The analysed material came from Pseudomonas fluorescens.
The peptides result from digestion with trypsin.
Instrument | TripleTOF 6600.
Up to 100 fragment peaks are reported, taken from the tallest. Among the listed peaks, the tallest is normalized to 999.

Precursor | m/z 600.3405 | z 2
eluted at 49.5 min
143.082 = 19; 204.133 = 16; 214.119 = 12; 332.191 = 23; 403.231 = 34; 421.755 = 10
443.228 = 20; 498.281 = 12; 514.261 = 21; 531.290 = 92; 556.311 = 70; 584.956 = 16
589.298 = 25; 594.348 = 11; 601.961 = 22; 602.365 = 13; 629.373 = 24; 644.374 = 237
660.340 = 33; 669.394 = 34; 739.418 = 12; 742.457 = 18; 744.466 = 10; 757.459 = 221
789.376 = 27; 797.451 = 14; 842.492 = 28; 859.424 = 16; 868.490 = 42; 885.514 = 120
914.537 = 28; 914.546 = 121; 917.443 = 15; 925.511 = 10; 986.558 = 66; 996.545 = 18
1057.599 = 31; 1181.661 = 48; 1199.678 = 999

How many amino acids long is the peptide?
It contains 13 residues.

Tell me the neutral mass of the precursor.
Applying (m/z − 1.00728) × 2 yields 1198.666 Da.

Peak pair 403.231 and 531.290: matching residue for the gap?
The spacing of 128.059 matches glutamine (Q), whose residue mass is 128.059.

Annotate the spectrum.
* 1199.678 = precursor
* 644.374 = y7
* 757.459 = y8
* 885.514 = y9
* 531.290 = y6
* 556.311 = b6
* 986.558 = y10
* 868.490 = b9
* 403.231 = y5
* 669.394 = b7
* 1057.599 = y11
* 332.191 = y4
* 514.261 = y6-NH3
* 443.228 = b5
* 143.082 = b2
* 996.545 = b11
* 204.133 = y2
* 797.451 = b8
* 214.119 = b3
* 925.511 = b10

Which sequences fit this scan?
- AAATQLIQAGAGK 0.99

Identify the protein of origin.
Ribokinase (rbsK_1, A0A5E6URE0), residues 205 to 217.

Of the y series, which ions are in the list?
y2, y4, y5, y6, y7, y8, y9, y10 and y11.

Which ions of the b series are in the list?
b2, b3, b5, b6, b7, b8, b9, b10 and b11.

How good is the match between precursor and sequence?
Theory gives m/z 600.3408; the error is then -0.4 ppm.